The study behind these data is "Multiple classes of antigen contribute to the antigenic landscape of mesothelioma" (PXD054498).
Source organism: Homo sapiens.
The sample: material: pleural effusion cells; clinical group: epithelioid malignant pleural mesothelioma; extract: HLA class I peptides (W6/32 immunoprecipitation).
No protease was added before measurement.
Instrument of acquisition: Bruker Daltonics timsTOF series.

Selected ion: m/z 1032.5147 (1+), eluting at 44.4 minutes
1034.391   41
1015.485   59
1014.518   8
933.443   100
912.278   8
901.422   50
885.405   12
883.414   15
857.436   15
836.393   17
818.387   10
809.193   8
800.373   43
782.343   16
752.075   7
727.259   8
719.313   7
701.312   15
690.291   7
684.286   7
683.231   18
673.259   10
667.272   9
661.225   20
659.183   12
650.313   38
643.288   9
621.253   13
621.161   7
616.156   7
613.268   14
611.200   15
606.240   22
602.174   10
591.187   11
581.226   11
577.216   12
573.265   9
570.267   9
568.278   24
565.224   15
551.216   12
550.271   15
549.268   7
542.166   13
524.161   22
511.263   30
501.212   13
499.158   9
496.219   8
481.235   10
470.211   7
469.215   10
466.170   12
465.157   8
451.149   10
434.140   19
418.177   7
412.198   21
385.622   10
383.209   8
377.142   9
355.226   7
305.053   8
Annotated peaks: y6 (650.313), y7 +W (836.393), y8 +P (933.443), b3 +VPW (383.209), b4 +Q (511.263), b5 +G (568.278), b7 +TM (800.373), b8 +T (901.422), y7-H2O (818.387), b5-H2O (550.271), b8-H2O (883.414), p-NH3 (1015.485), int. PWQ (412.198), int. QGTM (418.177), int. PWQG (469.215), int. PWQGT (570.267), int. PWQGTM (701.312)
Top candidate: VPWQGTMTL (confident, 99%)
Modifications: none
Formula: C47H73N11O13S
Explained intensity: 46%
Protein match: Cystatin-C (CST3, P01034)
Protein positions: 130-138
Species: Homo sapiens
Neutral mass: 1031.507 Da
Residues whose order the peaks leave open: T6-M7